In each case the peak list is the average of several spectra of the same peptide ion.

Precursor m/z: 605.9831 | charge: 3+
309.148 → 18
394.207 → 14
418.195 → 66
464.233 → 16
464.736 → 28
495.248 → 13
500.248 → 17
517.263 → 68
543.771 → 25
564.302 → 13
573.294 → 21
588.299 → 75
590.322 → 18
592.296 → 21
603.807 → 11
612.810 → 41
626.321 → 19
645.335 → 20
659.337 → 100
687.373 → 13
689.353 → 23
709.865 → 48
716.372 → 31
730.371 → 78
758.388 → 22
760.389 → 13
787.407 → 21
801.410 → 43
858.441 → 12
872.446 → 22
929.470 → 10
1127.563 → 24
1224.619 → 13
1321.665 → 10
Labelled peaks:
m/z 418.20: y4
m/z 517.26: y5
m/z 588.30: y6
m/z 659.34: y7
m/z 730.37: y8
m/z 801.41: y9
m/z 872.45: y10
m/z 1127.56: y13
m/z 1224.62: y14
m/z 612.81: y14++
m/z 1321.67: y15
m/z 709.87: y16++
m/z 758.39: y17++
m/z 495.25: b6
m/z 592.30: b7
m/z 689.35: b8
m/z 603.81: y14-H2O++
m/z 564.30: a7
m/z 573.29: internal PPPPPS
Peptide matches:
1. AASAPPPPPSAAAAAAVGADR [99%]
PTMs: none
Elemental formula: C78H126N24O26
Calculated mass: 1814.9275 Da
Bonds covered: 12 of 20
Order not fixed by the main ion series: A1-A4, P9-A11, G18-R21

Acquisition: The sample under study is from Zea mays. How were the ions fragmented? By CID.